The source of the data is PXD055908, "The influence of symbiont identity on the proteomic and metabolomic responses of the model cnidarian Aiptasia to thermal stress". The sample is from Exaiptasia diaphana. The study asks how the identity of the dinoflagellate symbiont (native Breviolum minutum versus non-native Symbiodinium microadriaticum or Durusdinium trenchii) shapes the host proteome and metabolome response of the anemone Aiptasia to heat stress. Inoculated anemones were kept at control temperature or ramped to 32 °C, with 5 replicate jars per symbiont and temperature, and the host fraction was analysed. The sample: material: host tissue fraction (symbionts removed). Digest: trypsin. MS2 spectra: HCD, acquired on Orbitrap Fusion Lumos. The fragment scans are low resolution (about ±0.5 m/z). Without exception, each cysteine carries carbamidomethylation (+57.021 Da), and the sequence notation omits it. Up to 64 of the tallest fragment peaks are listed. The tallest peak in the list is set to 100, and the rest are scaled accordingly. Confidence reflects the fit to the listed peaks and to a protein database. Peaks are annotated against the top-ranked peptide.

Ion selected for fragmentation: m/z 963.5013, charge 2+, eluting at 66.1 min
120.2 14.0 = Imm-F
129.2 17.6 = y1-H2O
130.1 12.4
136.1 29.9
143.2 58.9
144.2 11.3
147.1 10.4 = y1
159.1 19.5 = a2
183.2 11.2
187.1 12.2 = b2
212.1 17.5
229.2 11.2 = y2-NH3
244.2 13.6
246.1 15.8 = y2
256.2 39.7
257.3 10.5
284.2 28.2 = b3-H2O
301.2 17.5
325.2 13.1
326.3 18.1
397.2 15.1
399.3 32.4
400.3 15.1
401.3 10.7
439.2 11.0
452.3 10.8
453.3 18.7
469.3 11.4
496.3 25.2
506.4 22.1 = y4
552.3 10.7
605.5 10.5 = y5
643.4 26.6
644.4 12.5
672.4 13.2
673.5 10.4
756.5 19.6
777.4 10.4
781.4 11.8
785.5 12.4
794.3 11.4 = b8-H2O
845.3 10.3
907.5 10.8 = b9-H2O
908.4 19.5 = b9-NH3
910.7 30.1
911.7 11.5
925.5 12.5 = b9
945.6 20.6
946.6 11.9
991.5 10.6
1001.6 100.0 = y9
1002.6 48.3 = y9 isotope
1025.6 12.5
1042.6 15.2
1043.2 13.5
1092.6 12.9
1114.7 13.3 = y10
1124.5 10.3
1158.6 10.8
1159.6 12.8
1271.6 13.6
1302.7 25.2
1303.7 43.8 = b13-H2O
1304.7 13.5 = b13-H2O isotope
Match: EGDQGPNNIPADIVFIVK [fairly confident]
Modified residues: none; Chemical formula: C86H136N22O28; Calculated mass: 1924.9894 Da; Matched intensity: 37%; Cleavages seen: 7 of 17; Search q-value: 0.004; From protein: DnaJ homolog subfamily B member 13 (A0A913XY83); Position in protein: 193-210; Measured neutral mass: 1924.988 Da